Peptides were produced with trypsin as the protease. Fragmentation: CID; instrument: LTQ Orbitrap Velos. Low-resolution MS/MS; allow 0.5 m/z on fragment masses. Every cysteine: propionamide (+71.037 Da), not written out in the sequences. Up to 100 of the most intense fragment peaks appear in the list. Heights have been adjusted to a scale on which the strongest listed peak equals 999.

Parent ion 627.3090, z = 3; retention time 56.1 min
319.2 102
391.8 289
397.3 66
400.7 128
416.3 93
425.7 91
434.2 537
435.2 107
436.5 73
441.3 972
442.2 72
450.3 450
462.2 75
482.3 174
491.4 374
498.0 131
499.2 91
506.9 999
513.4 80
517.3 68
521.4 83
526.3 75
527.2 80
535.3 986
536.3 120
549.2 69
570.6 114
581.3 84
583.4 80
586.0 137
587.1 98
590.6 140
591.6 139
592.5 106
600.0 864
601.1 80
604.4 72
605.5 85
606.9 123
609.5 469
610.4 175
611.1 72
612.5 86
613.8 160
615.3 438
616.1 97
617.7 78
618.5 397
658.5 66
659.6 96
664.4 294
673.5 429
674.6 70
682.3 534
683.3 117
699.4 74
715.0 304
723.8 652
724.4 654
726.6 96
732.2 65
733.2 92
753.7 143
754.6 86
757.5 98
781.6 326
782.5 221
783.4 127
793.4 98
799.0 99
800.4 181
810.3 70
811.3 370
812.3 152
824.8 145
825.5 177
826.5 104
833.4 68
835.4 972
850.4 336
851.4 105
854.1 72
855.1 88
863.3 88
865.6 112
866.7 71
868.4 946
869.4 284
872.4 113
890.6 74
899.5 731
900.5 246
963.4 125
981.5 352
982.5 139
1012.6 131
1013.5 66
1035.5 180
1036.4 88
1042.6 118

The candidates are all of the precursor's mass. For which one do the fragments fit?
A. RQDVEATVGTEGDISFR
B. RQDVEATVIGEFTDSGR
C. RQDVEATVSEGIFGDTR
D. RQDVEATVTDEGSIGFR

Answer: B, RQDVEATVIGEFTDSGR. Matched ions (b and y): 11 for A, 22 for B, 10 for C and 10 for D.

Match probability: 99%
Annotated peaks:
319.2: y3
434.2: y4
682.3: y6
811.3: y7
868.4: y8
981.5: y9
491.4: y9^2
699.4: b6
800.4: b7
400.7: b7^2
899.5: b8
450.3: b8^2
1012.6: b9
506.9: b9^2
600.0: b11^2
673.5: b12^2
723.8: b13^2
781.6: b14^2
824.8: b15^2
517.3: y5-H2O
526.3: b10-H2O^2
535.3: y5 or b10^2
435.2: y4 isotope
683.3: y6 isotope
812.3: y7 isotope
869.4: y8 isotope
900.5: b8 isotope
982.5: y9 isotope
1013.5: b9 isotope